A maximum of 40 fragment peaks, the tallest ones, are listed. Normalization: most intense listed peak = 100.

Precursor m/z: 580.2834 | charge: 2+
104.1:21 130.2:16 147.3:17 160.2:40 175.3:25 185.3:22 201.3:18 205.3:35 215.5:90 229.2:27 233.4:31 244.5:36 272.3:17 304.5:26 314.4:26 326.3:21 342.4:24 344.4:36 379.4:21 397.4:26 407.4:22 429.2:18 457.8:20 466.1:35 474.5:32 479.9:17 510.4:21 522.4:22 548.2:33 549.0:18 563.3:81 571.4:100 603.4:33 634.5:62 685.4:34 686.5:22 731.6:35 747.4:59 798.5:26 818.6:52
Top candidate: (ac)-GEISQEAVER
Est. probability: 99%
PTMs: acetylation on the N-terminus
Chemical formula: C47H78N14O20
Precursor mass error: +0.5 ppm
Intensity explained: 32%
Bond coverage: 7 of 9
From protein: Cone cGMP-specific 3',5'-cyclic phosphodiesterase subunit alpha' (Pde6c, Q91ZQ1)
Protein positions: 2-11
Taxon: Mus musculus
Labelled peaks:
  175.3 y1
  201.3 a2
  229.2 b2
  304.5 y2
  314.4 a3
  342.4 b3
  429.2 b4
  474.5 y4
  571.4 precursor-H2O^2+
  603.4 y5
  731.6 y6
  818.6 y7

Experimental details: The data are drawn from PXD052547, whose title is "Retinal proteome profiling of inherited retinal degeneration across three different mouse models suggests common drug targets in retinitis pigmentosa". Source organism: Mus musculus. The sample: material: retina; genotype: RhoP23H/WT heterozygous; health: retinitis pigmentosa model (autosomal dominant). Digestion: trypsin. Spectra were acquired by HCD fragmentation; the instrument was Orbitrap Fusion Lumos. Fragment tolerance: 0.5 m/z.